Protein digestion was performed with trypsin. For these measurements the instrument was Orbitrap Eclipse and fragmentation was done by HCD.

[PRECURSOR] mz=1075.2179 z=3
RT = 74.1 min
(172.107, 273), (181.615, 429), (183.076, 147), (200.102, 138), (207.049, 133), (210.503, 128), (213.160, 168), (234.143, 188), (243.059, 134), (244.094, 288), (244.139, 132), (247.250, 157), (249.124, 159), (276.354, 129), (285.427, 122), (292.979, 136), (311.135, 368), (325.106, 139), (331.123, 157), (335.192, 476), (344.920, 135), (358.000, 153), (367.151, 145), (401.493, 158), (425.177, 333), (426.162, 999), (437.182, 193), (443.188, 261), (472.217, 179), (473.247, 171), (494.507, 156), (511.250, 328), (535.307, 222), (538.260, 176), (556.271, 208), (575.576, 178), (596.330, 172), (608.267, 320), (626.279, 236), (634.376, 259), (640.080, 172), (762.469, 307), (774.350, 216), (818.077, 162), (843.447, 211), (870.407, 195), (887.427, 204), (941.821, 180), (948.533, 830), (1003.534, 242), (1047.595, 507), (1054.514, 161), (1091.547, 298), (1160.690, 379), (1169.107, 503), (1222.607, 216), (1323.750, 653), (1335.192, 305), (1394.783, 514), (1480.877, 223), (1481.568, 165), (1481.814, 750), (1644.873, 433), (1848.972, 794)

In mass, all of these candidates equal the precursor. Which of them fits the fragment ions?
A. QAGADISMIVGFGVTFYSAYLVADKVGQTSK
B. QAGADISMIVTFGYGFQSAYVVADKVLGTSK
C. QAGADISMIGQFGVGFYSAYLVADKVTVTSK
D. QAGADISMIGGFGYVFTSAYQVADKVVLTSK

Select C (QAGADISMIGQFGVGFYSAYLVADKVTVTSK). The b and y ions that match come to 8 for A, 8 for B, 19 for C and 8 for D.

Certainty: 99%
Identified fragments:
mz,ion
172.107,a2
183.076,b2-NH3
200.102,b2
213.160,LV internal
234.143,y2
244.094,GAD internal
311.135,b4-NH3
335.192,y3
425.177,b5-H2O
426.162,b5-NH3
443.188,b5
535.307,y5
538.260,b6-H2O
556.271,b6
626.279,b7-NH3
634.376,y6
762.469,y7
774.350,b8
870.407,b9-NH3
887.427,b9
948.533,y9
1047.595,y10
1160.690,y11
1169.107,y22++
1323.750,y12
1394.783,y13
1481.814,y14
1644.873,y15
1848.972,y17